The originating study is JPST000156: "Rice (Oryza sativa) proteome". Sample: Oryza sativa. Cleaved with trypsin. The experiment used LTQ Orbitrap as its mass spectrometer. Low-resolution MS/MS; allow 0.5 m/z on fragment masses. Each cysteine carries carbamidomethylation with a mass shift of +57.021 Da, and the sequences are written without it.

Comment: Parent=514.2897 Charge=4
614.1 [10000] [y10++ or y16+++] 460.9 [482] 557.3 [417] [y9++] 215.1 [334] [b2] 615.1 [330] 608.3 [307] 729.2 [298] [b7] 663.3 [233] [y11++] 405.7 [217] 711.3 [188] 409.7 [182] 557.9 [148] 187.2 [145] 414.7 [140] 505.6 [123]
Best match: LTPGVNFVLSAELDHWKK [0.90]
Modified residues: none
Calculated monoisotopic mass: 2053.0997 Da
Error: +14.6 ppm